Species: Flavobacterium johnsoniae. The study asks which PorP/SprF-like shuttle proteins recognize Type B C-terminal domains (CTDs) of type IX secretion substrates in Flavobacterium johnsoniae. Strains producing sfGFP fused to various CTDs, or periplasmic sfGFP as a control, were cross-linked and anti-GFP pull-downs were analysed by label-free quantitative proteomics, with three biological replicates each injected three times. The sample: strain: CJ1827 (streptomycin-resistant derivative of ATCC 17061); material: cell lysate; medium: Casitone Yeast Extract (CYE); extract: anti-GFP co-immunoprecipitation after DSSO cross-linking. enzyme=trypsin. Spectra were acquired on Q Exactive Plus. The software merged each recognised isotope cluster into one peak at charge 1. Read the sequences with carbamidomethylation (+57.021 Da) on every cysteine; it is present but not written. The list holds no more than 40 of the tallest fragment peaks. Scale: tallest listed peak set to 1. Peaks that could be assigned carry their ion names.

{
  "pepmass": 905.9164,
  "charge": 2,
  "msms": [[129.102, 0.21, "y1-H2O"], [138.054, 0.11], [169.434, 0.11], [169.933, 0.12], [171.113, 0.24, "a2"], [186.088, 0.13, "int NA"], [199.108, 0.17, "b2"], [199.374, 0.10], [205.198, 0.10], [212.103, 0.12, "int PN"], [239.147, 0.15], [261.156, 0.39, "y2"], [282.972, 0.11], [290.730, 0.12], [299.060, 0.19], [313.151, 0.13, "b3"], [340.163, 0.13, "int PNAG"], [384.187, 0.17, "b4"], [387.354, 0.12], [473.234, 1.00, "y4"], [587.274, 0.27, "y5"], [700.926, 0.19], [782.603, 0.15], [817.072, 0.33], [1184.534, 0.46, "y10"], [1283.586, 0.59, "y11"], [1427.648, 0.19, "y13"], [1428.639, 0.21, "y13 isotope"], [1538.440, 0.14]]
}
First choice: TPNAGSVSSFEFNPDNK
Confidence: 0.99
Mods: none
Molecular formula: C78H115N21O29
Theoretical neutral mass: 1809.8170 Da
Mass error: +0.7 ppm
Bonds covered: 8 of 16
Organism: Flavobacterium johnsoniae
Observed mass: 1809.818 Da